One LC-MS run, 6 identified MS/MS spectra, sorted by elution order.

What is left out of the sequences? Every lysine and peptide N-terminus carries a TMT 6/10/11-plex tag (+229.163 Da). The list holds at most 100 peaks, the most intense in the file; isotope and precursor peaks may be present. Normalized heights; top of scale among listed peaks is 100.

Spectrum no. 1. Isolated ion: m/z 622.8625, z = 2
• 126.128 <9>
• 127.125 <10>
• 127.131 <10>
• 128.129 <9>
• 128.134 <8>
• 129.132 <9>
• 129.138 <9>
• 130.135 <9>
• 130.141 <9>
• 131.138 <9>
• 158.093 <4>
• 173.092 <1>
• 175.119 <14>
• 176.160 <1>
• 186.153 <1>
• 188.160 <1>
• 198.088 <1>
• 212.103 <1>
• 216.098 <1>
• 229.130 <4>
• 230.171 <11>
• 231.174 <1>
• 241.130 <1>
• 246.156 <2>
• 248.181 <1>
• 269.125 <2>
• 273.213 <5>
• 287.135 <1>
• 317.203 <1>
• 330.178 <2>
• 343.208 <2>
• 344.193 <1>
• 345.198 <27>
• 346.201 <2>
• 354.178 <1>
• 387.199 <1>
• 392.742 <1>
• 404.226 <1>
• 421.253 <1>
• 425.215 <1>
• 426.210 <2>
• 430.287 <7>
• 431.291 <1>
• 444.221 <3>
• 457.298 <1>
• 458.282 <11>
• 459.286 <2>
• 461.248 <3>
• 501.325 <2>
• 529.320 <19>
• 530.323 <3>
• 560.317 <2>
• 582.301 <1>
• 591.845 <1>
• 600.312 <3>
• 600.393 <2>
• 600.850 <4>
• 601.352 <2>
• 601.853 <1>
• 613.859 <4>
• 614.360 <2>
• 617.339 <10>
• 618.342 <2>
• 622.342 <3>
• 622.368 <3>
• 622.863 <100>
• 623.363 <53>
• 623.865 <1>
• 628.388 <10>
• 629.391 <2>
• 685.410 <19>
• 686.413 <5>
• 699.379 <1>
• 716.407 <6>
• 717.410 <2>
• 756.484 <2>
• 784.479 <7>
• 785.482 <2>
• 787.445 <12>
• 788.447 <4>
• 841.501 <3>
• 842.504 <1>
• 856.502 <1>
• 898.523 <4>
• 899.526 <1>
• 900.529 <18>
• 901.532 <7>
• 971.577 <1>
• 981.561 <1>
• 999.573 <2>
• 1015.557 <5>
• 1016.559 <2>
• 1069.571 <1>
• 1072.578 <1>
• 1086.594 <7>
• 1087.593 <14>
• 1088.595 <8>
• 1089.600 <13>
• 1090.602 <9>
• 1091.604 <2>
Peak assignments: tag reporter at 126.128, tag reporter at 127.125, tag reporter at 127.131, tag reporter at 128.129, tag reporter at 128.134, tag reporter at 129.132, tag reporter at 129.138, tag reporter at 130.135, tag reporter at 130.141, tag reporter at 131.138, y1-NH3 at 158.093, int TA at 173.092, y1 at 175.119, int GGT-H2O at 198.088, int GGT at 216.098, y2-NH3 at 229.130, whole tag at 230.171, whole tag isotope at 231.174, y2 at 246.156, int GGTA at 287.135, a1 at 317.203, y3-NH3 at 330.178, b1 at 345.198, b1 isotope at 346.201, y4-NH3 at 387.199, y4 at 404.226, a2 at 430.287, a2 isotope at 431.291, y5-NH3 at 444.221, b2 at 458.282, b2 isotope at 459.286, y5 at 461.248, a3 at 501.325, b3 at 529.320, b3 isotope at 530.323, y6 at 560.317, y7-NH3 at 600.312, a4 at 600.393, parent-H2O^2 at 613.859, parent-H2O^2 isotope at 614.360, y7 at 617.339, y7 isotope at 618.342, parent^2 at 622.863, parent^2 isotope at 623.363, parent^2 2nd isotope at 623.865, b4 at 628.388, b4 isotope at 629.391, b5 at 685.410, b5 isotope at 686.413, y8-NH3 at 699.379, y8 at 716.407, y8 isotope at 717.410, a6 at 756.484, b6 at 784.479, b6 isotope at 785.482, y9 at 787.445, y9 isotope at 788.447, b7 at 841.501, b7 isotope at 842.504, b8 at 898.523, b8 isotope at 899.526, y10 at 900.529, y10 isotope at 901.532, a9 at 971.577, b9-H2O at 981.561, b9 at 999.573
Call: DIAVGVGGTAR
ID confidence: secure
Mods: only the fixed ones | Matched intensity: 84% | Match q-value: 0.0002

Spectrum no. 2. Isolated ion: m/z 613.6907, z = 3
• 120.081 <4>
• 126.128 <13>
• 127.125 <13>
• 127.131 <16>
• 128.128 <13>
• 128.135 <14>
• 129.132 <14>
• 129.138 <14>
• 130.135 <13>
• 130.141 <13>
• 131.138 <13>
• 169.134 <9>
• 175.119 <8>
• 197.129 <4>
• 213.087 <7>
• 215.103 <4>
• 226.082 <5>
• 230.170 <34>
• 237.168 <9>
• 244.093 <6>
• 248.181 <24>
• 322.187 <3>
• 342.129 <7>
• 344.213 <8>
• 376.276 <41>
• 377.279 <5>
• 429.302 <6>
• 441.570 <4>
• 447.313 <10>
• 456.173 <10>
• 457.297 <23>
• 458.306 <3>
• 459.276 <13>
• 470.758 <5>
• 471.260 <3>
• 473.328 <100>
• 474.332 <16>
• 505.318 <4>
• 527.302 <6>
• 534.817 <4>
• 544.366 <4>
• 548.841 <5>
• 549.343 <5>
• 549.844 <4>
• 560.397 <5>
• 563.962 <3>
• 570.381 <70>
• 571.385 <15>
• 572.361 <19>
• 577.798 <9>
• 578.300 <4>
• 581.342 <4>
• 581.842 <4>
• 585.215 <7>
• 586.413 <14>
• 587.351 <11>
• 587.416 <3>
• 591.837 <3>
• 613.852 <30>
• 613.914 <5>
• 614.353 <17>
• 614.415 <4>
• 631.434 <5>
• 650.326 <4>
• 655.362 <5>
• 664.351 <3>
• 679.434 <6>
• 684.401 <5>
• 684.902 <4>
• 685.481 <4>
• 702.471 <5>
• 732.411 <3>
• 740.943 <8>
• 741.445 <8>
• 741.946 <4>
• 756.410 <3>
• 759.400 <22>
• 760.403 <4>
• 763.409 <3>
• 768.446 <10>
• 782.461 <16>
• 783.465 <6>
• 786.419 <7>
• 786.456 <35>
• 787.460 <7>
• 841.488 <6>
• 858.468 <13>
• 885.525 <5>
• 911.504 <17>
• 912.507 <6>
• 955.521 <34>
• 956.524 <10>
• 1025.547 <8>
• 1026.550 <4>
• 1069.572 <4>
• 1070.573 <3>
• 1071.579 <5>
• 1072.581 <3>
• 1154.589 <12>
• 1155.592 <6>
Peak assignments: tag reporter at 126.128, tag reporter at 127.125, tag reporter at 127.131, tag reporter at 128.128, tag reporter at 128.135, tag reporter at 129.132, tag reporter at 129.138, tag reporter at 130.135, tag reporter at 130.141, tag reporter at 131.138, whole tag at 230.170, y2^2 at 237.168, int PDE at 342.129, b1 at 344.213, y1 at 376.276, y1 isotope at 377.279, a2 at 429.302, int PDEN at 456.173, b2 at 457.297, y2 at 473.328, y2 isotope at 474.332, b3 at 570.381, b3 isotope at 571.385, int PDENE at 585.215, y3 at 586.413, y3 isotope at 587.416, y4 at 685.481, b5 at 782.461, b5 isotope at 783.465, b6 at 911.504, b6 isotope at 912.507, b7 at 1025.547, b7 isotope at 1026.550, b8 at 1154.589, b8 isotope at 1155.592
Call: NILPDENEVIPK
ID confidence: secure
Mods: only the fixed ones | Matched intensity: 54% | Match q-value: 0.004 | Protein: Transportin-3 (Tnpo-SR, Q9VQG0)

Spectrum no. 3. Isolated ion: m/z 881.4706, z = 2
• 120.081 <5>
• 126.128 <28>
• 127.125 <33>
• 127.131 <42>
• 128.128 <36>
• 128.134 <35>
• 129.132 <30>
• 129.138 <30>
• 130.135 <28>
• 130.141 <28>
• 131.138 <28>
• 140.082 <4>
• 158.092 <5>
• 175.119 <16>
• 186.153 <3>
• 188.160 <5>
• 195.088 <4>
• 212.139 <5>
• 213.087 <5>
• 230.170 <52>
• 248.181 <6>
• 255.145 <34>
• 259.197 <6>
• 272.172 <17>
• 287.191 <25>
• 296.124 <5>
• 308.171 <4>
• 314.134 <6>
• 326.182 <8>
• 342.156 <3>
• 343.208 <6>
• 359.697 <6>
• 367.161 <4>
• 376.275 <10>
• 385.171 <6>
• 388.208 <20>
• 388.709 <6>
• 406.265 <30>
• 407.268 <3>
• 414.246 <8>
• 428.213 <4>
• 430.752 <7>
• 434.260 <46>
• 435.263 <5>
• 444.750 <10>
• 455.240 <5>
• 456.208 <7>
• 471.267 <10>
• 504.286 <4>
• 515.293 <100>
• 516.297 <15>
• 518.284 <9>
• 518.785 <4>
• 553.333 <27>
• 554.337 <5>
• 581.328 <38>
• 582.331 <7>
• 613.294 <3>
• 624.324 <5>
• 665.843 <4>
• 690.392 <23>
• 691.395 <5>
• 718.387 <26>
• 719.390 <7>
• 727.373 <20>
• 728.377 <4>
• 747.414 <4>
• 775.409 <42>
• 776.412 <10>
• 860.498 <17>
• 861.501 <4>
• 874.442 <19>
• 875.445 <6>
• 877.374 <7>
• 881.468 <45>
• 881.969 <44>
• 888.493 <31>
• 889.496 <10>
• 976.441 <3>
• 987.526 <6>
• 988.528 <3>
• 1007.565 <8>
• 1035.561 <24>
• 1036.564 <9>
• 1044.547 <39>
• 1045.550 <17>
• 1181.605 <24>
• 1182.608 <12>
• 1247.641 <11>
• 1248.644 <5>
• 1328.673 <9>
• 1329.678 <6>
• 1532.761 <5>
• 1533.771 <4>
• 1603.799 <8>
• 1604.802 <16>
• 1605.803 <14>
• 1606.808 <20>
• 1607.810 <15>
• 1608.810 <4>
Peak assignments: F immonium at 120.081, tag reporter at 126.128, tag reporter at 127.125, tag reporter at 127.131, tag reporter at 128.128, tag reporter at 128.134, tag reporter at 129.132, tag reporter at 129.138, tag reporter at 130.135, tag reporter at 130.141, tag reporter at 131.138, y1-NH3 at 158.092, y1 at 175.119, int HG at 195.088, int PD at 213.087, whole tag at 230.170, y2-NH3 at 255.145, a1 at 259.197, y2 at 272.172, b1 at 287.191, int PDT-H2O at 296.124, int HGI at 308.171, int PDT at 314.134, y3-NH3 at 326.182, int FHG at 342.156, y3 at 343.208, int PDTA at 385.171, a2 at 406.265, a2 isotope at 407.268, y4 at 414.246, b2 at 434.260, b2 isotope at 435.263, int FHGI at 455.240, int PDTAA at 456.208, y5 at 515.293, y5 isotope at 516.297, b7^2 at 518.284, b7^2 isotope at 518.785, a3 at 553.333, a3 isotope at 554.337, b3 at 581.328, b3 isotope at 582.331, y6-NH3 at 613.294, b9^2 at 624.324, b10-H2O^2 at 665.843, a4 at 690.392, a4 isotope at 691.395, b4 at 718.387, b4 isotope at 719.390, y7 at 727.373, y7 isotope at 728.377, a5 at 747.414, b5 at 775.409, b5 isotope at 776.412, a6 at 860.498, a6 isotope at 861.501, y8 at 874.442, y8 isotope at 875.445, parent^2 at 881.468, parent^2 isotope at 881.969, b6 at 888.493, b6 isotope at 889.496, y9 at 987.526, y9 isotope at 988.528, a7 at 1007.565, b7 at 1035.561, b7 isotope at 1036.564, y10 at 1044.547, y10 isotope at 1045.550, y11 at 1181.605, y11 isotope at 1182.608, b9 at 1247.641, b9 isotope at 1248.644, y12 at 1328.673, y12 isotope at 1329.678
Call: GFFHGIFPDTAAPR
ID confidence: secure
Mods: only the fixed ones | Matched intensity: 87% | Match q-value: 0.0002 | Protein: Tyrosine--tRNA ligase, mitochondrial (TyrRS-m, Q9W107)

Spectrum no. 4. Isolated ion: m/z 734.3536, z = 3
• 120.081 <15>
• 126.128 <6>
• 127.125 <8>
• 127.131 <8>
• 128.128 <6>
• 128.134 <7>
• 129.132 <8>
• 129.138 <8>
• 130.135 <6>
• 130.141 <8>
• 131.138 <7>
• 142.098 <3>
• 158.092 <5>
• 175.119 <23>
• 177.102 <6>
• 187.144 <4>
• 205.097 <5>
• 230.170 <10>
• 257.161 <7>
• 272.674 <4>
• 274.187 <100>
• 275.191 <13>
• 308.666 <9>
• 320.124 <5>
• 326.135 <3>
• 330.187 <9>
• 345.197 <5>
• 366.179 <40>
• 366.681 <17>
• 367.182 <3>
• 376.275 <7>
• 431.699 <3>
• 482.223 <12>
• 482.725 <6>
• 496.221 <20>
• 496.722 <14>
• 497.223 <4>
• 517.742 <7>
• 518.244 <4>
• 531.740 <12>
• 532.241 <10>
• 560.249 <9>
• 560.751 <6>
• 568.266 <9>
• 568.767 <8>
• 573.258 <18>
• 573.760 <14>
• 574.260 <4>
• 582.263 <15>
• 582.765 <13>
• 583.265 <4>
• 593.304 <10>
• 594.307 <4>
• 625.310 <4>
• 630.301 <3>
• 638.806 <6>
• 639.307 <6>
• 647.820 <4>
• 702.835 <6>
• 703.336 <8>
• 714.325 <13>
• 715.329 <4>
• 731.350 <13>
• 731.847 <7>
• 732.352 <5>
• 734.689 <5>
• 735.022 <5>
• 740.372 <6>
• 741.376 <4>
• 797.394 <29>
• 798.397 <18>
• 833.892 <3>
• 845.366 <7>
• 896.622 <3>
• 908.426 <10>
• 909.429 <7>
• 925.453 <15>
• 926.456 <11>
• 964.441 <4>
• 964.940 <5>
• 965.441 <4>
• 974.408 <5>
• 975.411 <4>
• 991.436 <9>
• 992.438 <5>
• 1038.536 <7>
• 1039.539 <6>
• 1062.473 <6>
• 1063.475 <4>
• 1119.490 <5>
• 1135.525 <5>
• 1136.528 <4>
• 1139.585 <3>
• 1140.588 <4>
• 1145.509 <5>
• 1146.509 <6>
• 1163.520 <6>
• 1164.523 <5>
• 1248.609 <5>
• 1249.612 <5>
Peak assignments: F immonium at 120.081, tag reporter at 126.128, tag reporter at 127.125, tag reporter at 127.131, tag reporter at 128.128, tag reporter at 128.134, tag reporter at 129.132, tag reporter at 129.138, tag reporter at 130.135, tag reporter at 130.141, tag reporter at 131.138, y1-NH3 at 158.092, y1 at 175.119, int GF-CO at 177.102, int GF at 205.097, whole tag at 230.170, y2-NH3 at 257.161, y2 at 274.187, y2 isotope at 275.191, b3^2 at 308.666, int GFD at 320.124, b1 at 345.197, b4^2 at 366.179, b4^2 isotope at 366.681, b4^2 2nd isotope at 367.182, b5^2 at 431.699, b6^2 at 496.221, b6^2 isotope at 496.722, b6^2 2nd isotope at 497.223, b7^2 at 531.740, b7^2 isotope at 532.241, b8-H2O^2 at 573.258, b8-H2O^2 isotope at 573.760, b8-H2O^2 2nd isotope at 574.260, b8^2 at 582.263, b8^2 isotope at 582.765, b8^2 2nd isotope at 583.265, y5 at 593.304, y5 isotope at 594.307, b9^2 at 638.806, b9^2 isotope at 639.307, b10^2 at 702.835, b10^2 isotope at 703.336, b4-NH3 at 714.325, b4-NH3 isotope at 715.329, b4 at 731.350, b4 isotope at 732.352, y6 at 740.372, y6 isotope at 741.376, y7 at 797.394, y7 isotope at 798.397, b5-NH3 at 845.366, y8-NH3 at 908.426, y8-NH3 isotope at 909.429, y8 at 925.453, y8 isotope at 926.456, b15^2 at 964.441, b15^2 isotope at 964.940, b15^2 2nd isotope at 965.441, b6-NH3 at 974.408, b6-NH3 isotope at 975.411, b6 at 991.436, b6 isotope at 992.438, y9 at 1038.536, y9 isotope at 1039.539, b7 at 1062.473, b7 isotope at 1063.475, a8 at 1135.525, a8 isotope at 1136.528, y10 at 1139.585, y10 isotope at 1140.588, b8-H2O at 1145.509, b8-H2O isotope at 1146.509, b8 at 1163.520, b8 isotope at 1164.523
Call: DRDDMEATLQGFGFDVR
ID confidence: secure
Mods: only the fixed ones | Matched intensity: 84% | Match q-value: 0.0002 | Protein: Caspase 6-like protein BG2 (Decay, Q9NHF9)

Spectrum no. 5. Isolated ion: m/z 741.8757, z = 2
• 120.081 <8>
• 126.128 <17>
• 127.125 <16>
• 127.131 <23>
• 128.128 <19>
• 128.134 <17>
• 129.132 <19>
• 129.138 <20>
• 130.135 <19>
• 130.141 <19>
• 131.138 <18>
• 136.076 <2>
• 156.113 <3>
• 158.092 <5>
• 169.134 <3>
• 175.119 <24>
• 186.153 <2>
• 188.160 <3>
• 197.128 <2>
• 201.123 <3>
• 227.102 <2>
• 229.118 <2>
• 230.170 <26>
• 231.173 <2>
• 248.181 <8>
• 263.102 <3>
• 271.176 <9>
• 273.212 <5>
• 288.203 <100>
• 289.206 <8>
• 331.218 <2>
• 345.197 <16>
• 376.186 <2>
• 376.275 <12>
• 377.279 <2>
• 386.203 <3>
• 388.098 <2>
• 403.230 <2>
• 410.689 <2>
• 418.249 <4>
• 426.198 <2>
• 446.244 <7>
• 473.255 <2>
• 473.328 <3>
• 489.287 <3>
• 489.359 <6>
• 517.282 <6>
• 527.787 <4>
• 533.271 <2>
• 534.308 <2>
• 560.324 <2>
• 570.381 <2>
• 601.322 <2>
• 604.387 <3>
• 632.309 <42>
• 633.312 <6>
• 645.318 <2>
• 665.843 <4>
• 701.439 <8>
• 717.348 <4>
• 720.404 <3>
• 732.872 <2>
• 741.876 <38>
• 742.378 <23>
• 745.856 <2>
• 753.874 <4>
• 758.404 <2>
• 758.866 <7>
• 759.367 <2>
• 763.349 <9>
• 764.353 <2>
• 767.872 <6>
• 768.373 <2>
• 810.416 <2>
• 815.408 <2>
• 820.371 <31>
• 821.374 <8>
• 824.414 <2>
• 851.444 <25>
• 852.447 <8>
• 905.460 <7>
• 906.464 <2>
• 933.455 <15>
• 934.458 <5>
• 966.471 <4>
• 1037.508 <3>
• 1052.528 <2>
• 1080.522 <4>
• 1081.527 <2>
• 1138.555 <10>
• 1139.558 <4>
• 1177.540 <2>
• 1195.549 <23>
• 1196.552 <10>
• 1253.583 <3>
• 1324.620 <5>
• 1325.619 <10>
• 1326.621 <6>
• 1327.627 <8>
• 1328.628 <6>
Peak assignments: F immonium at 120.081, tag reporter at 126.128, tag reporter at 127.125, tag reporter at 127.131, tag reporter at 128.128, tag reporter at 128.134, tag reporter at 129.132, tag reporter at 129.138, tag reporter at 130.135, tag reporter at 130.141, tag reporter at 131.138, y1-NH3 at 158.092, y1 at 175.119, int DL-CO at 201.123, int DL at 229.118, whole tag at 230.170, whole tag isotope at 231.173, int FD at 263.102, y2-NH3 at 271.176, y2 at 288.203, y2 isotope at 289.206, b1 at 345.197, int LFD at 376.186, y3-NH3 at 386.203, y3 at 403.230, a2 at 418.249, b2 at 446.244, a3 at 489.287, b3 at 517.282, y4-NH3 at 533.271, b4 at 632.309, b4 isotope at 633.312, y6 at 720.404, parent-H2O^2 at 732.872, parent^2 at 741.876, parent^2 isotope at 742.378, b5 at 763.349, b5 isotope at 764.353, b6 at 820.371, b6 isotope at 821.374, y7 at 851.444, y7 isotope at 852.447, a7 at 905.460, a7 isotope at 906.464, b7 at 933.455, b7 isotope at 934.458, y8 at 966.471, y9 at 1037.508, a8 at 1052.528, b8 at 1080.522, b8 isotope at 1081.527, y10 at 1138.555, y10 isotope at 1139.558, b9-H2O at 1177.540, b9 at 1195.549, b9 isotope at 1196.552
Call: DTADMGLFDLR
ID confidence: secure
Mods: only the fixed ones | Matched intensity: 82% | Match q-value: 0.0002 | Protein: Multidrug resistance protein 4 (Mrp4, Q9VGM1)

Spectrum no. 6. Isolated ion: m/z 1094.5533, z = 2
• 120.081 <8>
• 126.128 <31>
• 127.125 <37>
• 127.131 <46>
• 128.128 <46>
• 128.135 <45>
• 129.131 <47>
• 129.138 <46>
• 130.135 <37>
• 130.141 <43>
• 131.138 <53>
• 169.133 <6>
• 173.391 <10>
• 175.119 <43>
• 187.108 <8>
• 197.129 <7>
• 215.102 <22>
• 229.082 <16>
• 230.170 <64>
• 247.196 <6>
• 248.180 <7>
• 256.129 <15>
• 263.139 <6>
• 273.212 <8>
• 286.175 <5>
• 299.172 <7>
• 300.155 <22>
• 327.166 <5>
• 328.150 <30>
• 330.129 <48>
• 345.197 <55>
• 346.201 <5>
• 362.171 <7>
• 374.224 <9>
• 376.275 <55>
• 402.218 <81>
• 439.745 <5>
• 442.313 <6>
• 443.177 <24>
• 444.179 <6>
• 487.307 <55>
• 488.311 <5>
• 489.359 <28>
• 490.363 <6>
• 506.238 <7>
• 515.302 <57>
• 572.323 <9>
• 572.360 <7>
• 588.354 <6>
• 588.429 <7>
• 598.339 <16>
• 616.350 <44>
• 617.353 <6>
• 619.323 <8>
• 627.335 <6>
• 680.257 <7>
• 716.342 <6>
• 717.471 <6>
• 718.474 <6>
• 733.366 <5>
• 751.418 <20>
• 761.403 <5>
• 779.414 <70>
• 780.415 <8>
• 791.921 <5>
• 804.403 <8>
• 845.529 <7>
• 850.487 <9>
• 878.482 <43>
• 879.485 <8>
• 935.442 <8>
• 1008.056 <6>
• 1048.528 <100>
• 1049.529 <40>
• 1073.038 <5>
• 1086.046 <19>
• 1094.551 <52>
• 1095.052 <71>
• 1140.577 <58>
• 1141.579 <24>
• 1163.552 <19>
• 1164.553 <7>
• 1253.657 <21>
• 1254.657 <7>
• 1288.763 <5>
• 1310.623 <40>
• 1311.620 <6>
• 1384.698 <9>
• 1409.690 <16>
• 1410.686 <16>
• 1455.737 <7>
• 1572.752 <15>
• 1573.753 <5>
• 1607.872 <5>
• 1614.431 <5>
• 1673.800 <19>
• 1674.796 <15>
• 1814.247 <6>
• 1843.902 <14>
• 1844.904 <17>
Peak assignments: F immonium at 120.081, tag reporter at 126.128, tag reporter at 127.125, tag reporter at 127.131, tag reporter at 128.128, tag reporter at 128.135, tag reporter at 129.131, tag reporter at 129.138, tag reporter at 130.135, tag reporter at 130.141, tag reporter at 131.138, y1 at 175.119, whole tag at 230.170, int YV at 263.139, int ANL at 299.172, b1 at 345.197, b1 isotope at 346.201, int VFD at 362.171, a2 at 374.224, b2 at 402.218, a3 at 487.307, a3 isotope at 488.311, y4 at 506.238, b3 at 515.302, a4 at 588.354, b4-H2O at 598.339, b4 at 616.350, b4 isotope at 617.353, y5 at 619.323, y6-NH3 at 716.342, y6 at 733.366, a5 at 751.418, b5-H2O at 761.403, b5 at 779.414, b5 isotope at 780.415, y7 at 804.403, a6 at 850.487, b6 at 878.482, b6 isotope at 879.485, y8 at 935.442, y9 at 1048.528, y9 isotope at 1049.529, parent-NH3^2 at 1086.046, parent^2 at 1094.551, parent^2 isotope at 1095.052, b8 at 1140.577, b8 isotope at 1141.579, y10 at 1163.552, y10 isotope at 1164.553, b9 at 1253.657, b9 isotope at 1254.657, y11 at 1310.623, y11 isotope at 1311.620, b10 at 1384.698, y12 at 1409.690, y12 isotope at 1410.686, b11 at 1455.737, y13 at 1572.752, y13 isotope at 1573.753, y14 at 1673.800, y14 isotope at 1674.796, y16 at 1843.902, y16 isotope at 1844.904
Call: DGITYVFDLMANLAMER
ID confidence: secure
Mods: only the fixed ones | Matched intensity: 80% | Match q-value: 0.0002 | Protein: Tetratricopeptide repeat protein 19 homolog, mitochondrial (Ttc19, Q8SYD0)

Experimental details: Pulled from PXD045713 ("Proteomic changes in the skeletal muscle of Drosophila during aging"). The sample material stems from Drosophila melanogaster. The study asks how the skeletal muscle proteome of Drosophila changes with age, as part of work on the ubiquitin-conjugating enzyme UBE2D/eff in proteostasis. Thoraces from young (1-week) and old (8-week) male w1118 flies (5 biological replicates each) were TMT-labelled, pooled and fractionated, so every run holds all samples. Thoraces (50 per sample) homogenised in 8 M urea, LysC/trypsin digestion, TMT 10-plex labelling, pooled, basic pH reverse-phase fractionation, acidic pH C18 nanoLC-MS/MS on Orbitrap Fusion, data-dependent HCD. The sample: run type: fraction series; strain: w1118; material: thorax (skeletal muscle), male; mixed conditions: age 1 week and 8 weeks; fraction: 14. Digestion enzyme: trypsin. The fragmentation method was HCD, and the measurements were made on Orbitrap Fusion.